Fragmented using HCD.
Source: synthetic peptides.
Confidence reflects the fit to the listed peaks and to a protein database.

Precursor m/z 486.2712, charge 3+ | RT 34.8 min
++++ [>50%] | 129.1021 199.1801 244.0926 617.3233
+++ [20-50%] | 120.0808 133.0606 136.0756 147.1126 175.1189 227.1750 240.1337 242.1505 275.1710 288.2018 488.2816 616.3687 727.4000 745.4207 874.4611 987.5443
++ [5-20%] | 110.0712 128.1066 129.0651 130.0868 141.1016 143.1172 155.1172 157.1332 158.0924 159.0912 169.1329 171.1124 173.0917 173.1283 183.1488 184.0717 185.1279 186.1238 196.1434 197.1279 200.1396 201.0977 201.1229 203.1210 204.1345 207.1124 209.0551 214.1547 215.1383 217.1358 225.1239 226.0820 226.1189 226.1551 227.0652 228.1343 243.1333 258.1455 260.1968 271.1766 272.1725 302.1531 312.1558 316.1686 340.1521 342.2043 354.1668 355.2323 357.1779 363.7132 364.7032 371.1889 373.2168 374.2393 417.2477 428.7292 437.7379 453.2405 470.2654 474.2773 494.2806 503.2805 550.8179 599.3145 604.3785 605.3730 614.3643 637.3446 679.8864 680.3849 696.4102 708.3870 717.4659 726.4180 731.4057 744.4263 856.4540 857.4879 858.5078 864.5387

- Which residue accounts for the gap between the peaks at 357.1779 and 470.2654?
  Difference 113.0875, in line with leucine or isoleucine (L/I) (residue mass 113.0841).

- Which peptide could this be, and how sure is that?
  1. DQILLEKEAELR	0.99

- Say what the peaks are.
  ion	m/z
y1-NH3	158.0924
y1	175.1189
b2-H2O	226.0820
b2-NH3	227.0652
b2	244.0926
y2-NH3	271.1766
y2	288.2018
b3-NH3	340.1521
int. QIL	355.2323
b3	357.1779
y6-NH3^2	364.7032
y6^2	373.2168
y3	417.2477
y7-H2O^2	428.7292
y7^2	437.7379
b4-NH3	453.2405
b4	470.2654
y4	488.2816
y8^2	494.2806
y9^2	550.8179
y5-H2O	599.3145
y5	617.3233
y6-H2O	727.4000
y6	745.4207
y7-H2O	856.4540
y7	874.4611
y8	987.5443

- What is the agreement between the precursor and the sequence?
  The calculated m/z equals 486.2717; accordingly, the error equals -1.1 ppm.

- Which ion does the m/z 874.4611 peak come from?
  Identity of m/z 874.4611: y7 - the last 7 residues (EKEAELR), charge 1+.